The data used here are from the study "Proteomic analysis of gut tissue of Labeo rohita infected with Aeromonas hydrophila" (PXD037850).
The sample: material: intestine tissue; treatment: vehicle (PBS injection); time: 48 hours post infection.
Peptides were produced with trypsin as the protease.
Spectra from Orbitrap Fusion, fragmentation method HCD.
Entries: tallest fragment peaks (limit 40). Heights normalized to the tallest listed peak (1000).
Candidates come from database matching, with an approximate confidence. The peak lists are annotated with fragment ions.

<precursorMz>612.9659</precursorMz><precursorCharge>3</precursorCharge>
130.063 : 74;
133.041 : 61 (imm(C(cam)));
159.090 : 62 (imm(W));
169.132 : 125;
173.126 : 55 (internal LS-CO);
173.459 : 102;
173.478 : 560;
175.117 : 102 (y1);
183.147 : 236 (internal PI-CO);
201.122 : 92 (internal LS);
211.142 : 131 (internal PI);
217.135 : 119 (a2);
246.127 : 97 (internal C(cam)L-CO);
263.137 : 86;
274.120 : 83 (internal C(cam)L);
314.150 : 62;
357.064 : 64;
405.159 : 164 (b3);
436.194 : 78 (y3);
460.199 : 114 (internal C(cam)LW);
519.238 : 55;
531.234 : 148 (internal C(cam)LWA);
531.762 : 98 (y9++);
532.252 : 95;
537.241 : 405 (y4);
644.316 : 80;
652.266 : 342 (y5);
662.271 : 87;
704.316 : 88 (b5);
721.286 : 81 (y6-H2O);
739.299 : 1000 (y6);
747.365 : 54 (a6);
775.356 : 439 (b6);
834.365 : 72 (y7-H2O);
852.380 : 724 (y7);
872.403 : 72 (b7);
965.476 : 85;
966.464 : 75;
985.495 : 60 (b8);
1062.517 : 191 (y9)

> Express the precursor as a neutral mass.
1835.876 Da = 3 × (m/z − 1.00728).

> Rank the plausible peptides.
LMC(cam)LWAPILSDTTC(cam)R
Confidence: 0.99
Other candidates: none